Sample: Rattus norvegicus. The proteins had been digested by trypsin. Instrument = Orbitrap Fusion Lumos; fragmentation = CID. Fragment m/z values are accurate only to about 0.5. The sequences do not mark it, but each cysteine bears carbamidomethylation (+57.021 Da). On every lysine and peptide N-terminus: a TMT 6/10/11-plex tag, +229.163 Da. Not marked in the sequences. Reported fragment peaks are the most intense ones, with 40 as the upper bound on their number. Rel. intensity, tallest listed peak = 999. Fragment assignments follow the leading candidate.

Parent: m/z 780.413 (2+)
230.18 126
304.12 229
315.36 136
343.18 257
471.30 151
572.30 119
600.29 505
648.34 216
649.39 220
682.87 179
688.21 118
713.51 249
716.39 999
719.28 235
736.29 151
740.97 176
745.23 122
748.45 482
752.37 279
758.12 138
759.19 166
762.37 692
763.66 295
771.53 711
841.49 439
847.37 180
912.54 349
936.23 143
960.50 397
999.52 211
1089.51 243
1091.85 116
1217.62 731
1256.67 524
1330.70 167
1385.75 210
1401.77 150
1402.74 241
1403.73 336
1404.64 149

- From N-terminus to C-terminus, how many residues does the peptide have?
  A total of 11 residues.

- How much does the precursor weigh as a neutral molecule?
  Result 1558.811 Da; calc: (m/z − 1.00728) × 2.

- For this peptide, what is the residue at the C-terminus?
  Arginine, i.e. R.

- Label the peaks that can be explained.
  1217.62 y10, 771.53 prec-H2O(2+), 1256.67 b9, 600.29 b3, 841.49 b5, 960.50 y8, 912.54 b6, 343.18 b1, 713.51 b4, 1089.51 y9, 719.28 y6, 304.12 y2, 648.34 y5, 999.52 b7, 1385.75 b10, 847.37 y7, 471.30 b2, 315.36 a1, 572.30 a3

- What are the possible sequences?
  IQELQASQEER (99%)

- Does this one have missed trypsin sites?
  None were missed.